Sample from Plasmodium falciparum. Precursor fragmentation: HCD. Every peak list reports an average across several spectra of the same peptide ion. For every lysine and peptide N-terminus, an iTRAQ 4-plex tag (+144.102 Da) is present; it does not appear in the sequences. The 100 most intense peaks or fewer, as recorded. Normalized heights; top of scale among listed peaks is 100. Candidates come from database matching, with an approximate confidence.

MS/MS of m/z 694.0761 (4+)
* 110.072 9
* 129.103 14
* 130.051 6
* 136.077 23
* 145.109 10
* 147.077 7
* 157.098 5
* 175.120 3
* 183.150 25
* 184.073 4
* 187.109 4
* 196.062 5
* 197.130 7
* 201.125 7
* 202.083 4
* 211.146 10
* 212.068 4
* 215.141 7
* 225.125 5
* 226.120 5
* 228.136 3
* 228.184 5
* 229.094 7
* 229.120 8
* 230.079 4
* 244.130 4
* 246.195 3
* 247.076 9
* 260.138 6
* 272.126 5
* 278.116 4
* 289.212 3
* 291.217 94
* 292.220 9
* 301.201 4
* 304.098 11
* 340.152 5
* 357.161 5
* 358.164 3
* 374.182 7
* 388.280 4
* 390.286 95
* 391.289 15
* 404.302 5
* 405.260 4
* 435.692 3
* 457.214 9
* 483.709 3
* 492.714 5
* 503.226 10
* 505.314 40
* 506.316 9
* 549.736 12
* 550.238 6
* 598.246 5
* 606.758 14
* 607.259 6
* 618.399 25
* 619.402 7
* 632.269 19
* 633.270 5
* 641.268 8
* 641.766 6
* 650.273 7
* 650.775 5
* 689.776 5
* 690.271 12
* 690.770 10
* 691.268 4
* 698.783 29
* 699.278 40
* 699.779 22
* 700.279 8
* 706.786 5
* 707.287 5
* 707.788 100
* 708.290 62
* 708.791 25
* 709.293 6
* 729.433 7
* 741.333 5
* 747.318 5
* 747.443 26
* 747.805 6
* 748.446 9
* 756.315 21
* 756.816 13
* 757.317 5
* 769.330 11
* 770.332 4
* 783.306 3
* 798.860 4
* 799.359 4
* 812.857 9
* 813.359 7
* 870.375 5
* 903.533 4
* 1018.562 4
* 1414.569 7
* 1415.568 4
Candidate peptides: {"DNEEHTNNNSDPIMDGVELDVK": "very high, 99%"}
Modifications: only the fixed ones; Elemental formula: C108[13C]6H181N31[15N]2O45S; Calculated mass: 2772.2752 Da; Share of listed intensity explained: 85%; Backbone bonds with an ion: 20 of 21; Order not fixed by the main ion series: G16-V17
Ions assigned: y1 (291.217); y2 (390.286); y3 (505.314); y4 (618.399); y5 (747.443); y7 (903.533); y8 (1018.562); b1 (260.138); b2 (374.182); b3 (503.226); b4 (632.269); b5 (769.330); b6 (870.375); b6²⁺ (435.692); b7²⁺ (492.714); b8²⁺ (549.736); b9²⁺ (606.758); b10²⁺ (650.273); b11 (1414.569); b11²⁺ (707.788); b12²⁺ (756.315); b13²⁺ (812.857); y5-H2O (729.433); b7-H2O²⁺ (483.709); b9-NH3²⁺ (598.246); b10-H2O²⁺ (641.268); b11-H2O²⁺ (698.783); b11-NH3²⁺ (699.278); b12-NH3²⁺ (747.805); a5 (741.333); GV-CO internal (129.103); GV internal (157.098); PI-CO internal (183.150); NS-H2O internal (184.073); VE-CO internal (201.125); NS internal (202.083); PI internal (211.146); NN internal (229.094); VE internal (229.120); MD internal (247.076); DGV internal (272.126); MDG internal (304.098); ELD-H2O internal (340.152); ELD internal (358.164); DPIM internal (457.214); immonium H (110.072); intact tag (145.109); y1 M+1 (292.220); y2 M+1 (391.289); y3 M+1 (506.316); b8²⁺ M+1 (550.238); b9²⁺ M+1 (607.259); y4 M+1 (619.402); b4 M+1 (633.270); b10-H2O²⁺ M+1 (641.766); b10²⁺ M+1 (650.775); b11-NH3²⁺ M+1 (699.779); b11-NH3²⁺ M+2 (700.279); b11²⁺ M+1 (708.290); b11²⁺ M+2 (708.791); b11²⁺ M+3 (709.293); y5 M+1 (748.446); b12²⁺ M+1 (756.816); b12²⁺ M+2 (757.317); b5 M+1 (770.332); b13²⁺ M+1 (813.359); b11 M+1 (1415.568)